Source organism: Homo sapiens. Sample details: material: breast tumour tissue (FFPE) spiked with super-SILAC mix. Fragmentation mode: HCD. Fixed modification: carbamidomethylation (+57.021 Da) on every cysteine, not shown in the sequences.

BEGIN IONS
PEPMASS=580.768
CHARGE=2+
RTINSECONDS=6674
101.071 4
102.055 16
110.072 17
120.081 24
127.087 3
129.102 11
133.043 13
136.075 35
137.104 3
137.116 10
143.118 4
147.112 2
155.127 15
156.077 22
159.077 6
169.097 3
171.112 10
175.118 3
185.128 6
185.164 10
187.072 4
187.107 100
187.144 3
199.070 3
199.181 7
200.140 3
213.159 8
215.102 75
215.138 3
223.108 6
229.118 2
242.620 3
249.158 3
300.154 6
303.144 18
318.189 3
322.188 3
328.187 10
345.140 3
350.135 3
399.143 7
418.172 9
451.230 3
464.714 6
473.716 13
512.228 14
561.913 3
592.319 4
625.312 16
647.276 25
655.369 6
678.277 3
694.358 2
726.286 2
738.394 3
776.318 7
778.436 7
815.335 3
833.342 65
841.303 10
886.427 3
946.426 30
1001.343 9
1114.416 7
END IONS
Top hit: DVLGETQDFH
Posterior probability: 99%
Calculated monoisotopic mass: 1159.5146 Da
Intensity explained: 67%
Neutral mass: 1159.521 Da
Stretches of unproven order: D1-V2, T6-Q7
Peak annotations:
187.107 → a2
215.102 → b2
833.342 → y7
946.426 → y8
647.276 → y5
120.081 → immonium F
156.077 → y1
303.144 → y2
110.072 → immonium H
102.055 → immonium E
473.716 → y8++
171.112 → int. LG
185.164 → int. VL-CO
328.187 → b3
418.172 → y3
213.159 → int. VL
776.318 → y6
464.714 → y8-H2O++
159.077 → int. GE-CO
300.154 → int. LGE
187.072 → int. GE
143.118 → int. LG-CO
101.071 → immonium Q
345.140 → int. TQD
815.335 → y7-H2O